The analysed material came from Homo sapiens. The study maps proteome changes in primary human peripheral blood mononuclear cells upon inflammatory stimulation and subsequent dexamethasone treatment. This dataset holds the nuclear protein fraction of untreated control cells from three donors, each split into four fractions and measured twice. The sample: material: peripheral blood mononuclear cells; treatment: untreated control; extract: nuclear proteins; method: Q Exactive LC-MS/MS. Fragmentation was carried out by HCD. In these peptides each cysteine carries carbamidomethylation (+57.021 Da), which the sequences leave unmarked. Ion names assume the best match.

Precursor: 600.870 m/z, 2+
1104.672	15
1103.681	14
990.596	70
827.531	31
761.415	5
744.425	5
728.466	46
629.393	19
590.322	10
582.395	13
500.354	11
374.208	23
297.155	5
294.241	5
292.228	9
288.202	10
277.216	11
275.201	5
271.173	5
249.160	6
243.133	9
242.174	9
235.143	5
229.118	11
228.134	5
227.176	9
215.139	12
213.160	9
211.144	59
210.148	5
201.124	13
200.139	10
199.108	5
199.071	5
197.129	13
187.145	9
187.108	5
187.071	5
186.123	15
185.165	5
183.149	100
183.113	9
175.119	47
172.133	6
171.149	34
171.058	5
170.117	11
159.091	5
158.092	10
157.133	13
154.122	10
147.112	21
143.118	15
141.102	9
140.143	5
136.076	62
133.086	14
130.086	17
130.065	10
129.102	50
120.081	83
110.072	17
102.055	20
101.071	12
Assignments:
y1 +R: 175.119
y2 +L: 288.202
y4 +VL: 500.354
y5 +E: 629.393
y6 +V: 728.466
y7 +V: 827.531
y8 +Y: 990.596
y9 +L: 1103.681
b2 +PL: 211.144
b3 +Y: 374.208
y1-NH3: 158.092
y2-NH3: 271.173
a2: 183.149
VL-CO internal: 185.165
VE-CO internal: 201.124
VL internal: 213.160
LL internal: 227.176
VE internal: 229.118
imm(E): 102.055
imm(Y): 136.076
Ranked matches:
1) PLYVVEVLLR: 99%
Mods: none | Elemental formula: C58H97N13O14 | Monoisotopic mass: 1199.7278 Da | Explained intensity: 51% | Bond coverage: 8 of 9 | From protein: Exosome RNA helicase MTR4 (MTREX, P42285) | Taxon: Homo sapiens